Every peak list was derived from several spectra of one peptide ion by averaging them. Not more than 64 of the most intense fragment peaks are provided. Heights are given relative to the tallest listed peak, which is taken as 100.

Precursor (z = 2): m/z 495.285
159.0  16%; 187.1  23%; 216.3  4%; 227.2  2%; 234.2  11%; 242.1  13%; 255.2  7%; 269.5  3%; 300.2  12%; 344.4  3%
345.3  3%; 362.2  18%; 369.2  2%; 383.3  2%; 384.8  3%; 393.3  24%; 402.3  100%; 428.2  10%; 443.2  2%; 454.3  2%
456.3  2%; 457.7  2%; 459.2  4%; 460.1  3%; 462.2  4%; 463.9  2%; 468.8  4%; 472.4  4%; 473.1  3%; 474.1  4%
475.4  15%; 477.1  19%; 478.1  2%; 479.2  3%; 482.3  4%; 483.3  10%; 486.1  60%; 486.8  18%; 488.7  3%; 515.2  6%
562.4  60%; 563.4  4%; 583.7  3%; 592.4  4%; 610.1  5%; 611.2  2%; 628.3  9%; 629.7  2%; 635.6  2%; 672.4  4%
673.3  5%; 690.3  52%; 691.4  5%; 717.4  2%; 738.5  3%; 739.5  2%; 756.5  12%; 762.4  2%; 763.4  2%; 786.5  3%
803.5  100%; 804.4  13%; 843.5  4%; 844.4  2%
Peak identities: y2 at 234.2; y3 at 362.2; y4 at 475.4; y5 at 562.4; y6 at 690.3; y7 at 803.5; y7++ at 402.3; b2 at 187.1; b3 at 300.2; b4 at 428.2; b5 at 515.2; b6 at 628.3; b7 at 756.5; b8 at 843.5; y6-H2O at 672.4; y6-NH3 at 673.3; y7-NH3 at 786.5; y7-H2O++ at 393.3; b7-H2O at 738.5; a2 at 159.0; parent-H2O++ at 486.1; y5 13C at 563.4; y6 13C at 691.4; y7 13C at 804.4; b8 13C at 844.4
Proposed peptide: SVLQSIQSK, probability 0.99
Theoretical neutral mass: 988.5553 Da
Explained intensity: 78%
Bond coverage: 7 of 8
From protein: Stress response protein ish1 (ish1, Q9Y7X6)
Residues: 556-564
Taxon: Schizosaccharomyces pombe
Residues the ladder does not order: S1-V2

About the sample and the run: The sample was obtained from Schizosaccharomyces pombe. Peptide fragmentation: CID. Low-resolution MS/MS; allow 0.5 m/z on fragment masses.